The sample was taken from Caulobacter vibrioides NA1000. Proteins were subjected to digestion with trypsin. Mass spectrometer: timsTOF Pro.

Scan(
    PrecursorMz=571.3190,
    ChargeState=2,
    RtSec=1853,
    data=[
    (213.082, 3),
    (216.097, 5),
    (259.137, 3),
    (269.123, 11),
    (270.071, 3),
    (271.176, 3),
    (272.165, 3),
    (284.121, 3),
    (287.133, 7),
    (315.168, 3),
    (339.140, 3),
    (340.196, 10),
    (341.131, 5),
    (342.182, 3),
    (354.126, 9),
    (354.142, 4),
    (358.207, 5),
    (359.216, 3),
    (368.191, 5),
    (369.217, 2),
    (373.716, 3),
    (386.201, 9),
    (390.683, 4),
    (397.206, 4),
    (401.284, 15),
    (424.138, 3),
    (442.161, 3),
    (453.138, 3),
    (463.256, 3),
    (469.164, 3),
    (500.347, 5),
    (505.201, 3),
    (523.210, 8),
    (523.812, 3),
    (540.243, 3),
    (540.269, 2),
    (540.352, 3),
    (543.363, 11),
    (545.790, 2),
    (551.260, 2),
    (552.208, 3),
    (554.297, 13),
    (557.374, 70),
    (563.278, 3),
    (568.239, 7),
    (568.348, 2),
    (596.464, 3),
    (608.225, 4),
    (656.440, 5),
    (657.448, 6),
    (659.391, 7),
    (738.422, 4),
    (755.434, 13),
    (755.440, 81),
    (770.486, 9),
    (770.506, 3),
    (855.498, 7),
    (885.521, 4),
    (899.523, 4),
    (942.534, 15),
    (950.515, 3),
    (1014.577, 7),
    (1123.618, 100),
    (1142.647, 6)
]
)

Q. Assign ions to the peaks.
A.
y_3: 401.284
y_4: 500.347
y_5: 557.374
y_6: 656.440
y_7: 770.486
y_8: 885.521
y_9: 942.534
y_2-NH3: 271.176
y_5-NH3: 540.352
y_9-NH3++: 463.256
b_4-H2O: 354.142
b_5-NH3: 469.164
b_6-NH3: 568.239

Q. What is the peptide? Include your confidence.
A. QAGDNVGVLLR
Confidence: almost certain

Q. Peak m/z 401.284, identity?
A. The peak at m/z 401.284 is the ion y_3, which here means the last 3 residues (LLR), charge 1+.

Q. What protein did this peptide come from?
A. Elongation factor Tu (tufA, Q99QM0), residues 272 to 282.

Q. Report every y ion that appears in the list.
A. y3, y4, y5, y6, y7, y8 and y9.